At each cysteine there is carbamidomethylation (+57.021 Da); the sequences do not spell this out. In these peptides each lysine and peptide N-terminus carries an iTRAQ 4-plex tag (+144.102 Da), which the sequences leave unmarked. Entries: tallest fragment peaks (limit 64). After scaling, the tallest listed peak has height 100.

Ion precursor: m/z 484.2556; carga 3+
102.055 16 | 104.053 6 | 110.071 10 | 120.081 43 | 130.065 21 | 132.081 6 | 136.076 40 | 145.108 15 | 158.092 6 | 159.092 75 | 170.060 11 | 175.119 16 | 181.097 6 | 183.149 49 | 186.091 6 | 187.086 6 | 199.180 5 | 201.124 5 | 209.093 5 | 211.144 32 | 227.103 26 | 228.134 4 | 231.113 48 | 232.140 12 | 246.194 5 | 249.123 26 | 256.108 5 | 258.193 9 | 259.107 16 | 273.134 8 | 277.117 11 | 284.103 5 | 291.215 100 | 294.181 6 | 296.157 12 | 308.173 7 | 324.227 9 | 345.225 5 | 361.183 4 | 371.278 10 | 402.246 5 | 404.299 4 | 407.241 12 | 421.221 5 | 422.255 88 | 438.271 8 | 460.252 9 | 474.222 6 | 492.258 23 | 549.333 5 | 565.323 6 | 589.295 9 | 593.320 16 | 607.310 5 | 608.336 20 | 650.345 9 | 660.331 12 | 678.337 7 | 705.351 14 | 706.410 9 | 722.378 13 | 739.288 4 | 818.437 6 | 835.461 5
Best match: FEAWLAEVEGR
Match confidence: 0.90
Chemical formula: C64[13C]3H99N16[15N]O19 | Precursor error: +5.2 ppm | Share of listed intensity explained: 27% | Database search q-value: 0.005 | Source protein: Formin-binding protein 1 (Fnbp1, Q80TY0) | Location: 474-484 | Measured neutral mass: 1449.745 Da | Residues whose order the peaks leave open: F1-E2
Matched peaks:
* 102.055 = imm E
* 120.081 = imm F
* 145.108 = whole tag
* 158.092 = y1-NH3+
* 159.092 = imm W
* 175.119 = y1+
* 181.097 = y3++
* 232.140 = y2+
* 361.183 = y3+
* 421.221 = b2+
* 460.252 = y4+
* 492.258 = b3+
* 589.295 = y5+
* 650.345 = a4+
* 660.331 = y6+
* 678.337 = b4+

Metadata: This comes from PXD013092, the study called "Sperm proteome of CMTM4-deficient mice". Species of origin: Mus musculus. Experimental condition: material: sperm; itraq mix: Cmtm4 knockout and wild type. Protein cleavage by trypsin. Acquisition was done on Q Exactive.